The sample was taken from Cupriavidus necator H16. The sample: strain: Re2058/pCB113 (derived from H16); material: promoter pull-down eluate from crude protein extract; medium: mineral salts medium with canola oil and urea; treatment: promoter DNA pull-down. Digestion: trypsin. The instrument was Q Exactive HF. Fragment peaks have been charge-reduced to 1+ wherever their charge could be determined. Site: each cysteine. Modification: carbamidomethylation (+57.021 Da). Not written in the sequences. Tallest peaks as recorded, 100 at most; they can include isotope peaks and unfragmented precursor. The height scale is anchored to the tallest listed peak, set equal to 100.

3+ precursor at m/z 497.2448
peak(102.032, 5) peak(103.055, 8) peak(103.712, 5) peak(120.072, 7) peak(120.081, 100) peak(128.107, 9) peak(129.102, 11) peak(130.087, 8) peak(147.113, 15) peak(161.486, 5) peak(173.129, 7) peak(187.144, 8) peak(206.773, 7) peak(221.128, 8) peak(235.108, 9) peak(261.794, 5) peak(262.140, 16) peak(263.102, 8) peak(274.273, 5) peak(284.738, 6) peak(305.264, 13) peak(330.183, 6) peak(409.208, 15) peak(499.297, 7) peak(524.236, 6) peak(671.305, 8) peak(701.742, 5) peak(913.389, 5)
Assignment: VTFAADTLFDFDK (90%)
Modified residues: none | Formula: C70H100N14O22 | Calculated monoisotopic mass: 1488.7137 Da | Mass error: -0.7 ppm | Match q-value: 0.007 | Protein: OmpA family protein (H16_A0788, Q0KDI6) | Protein positions: 94-106 | Precursor neutral mass: 1488.713 Da
Peak assignments: y1 = 147.113; y2 = 262.140; y3 = 409.208; y4 = 524.236; y5 = 671.305; y1-H2O = 129.102; y1-NH3 = 130.087; b3-H2O = 330.183; a2 = 173.129; int. FD-CO = 235.108; int. FD = 263.102; immonium F = 120.081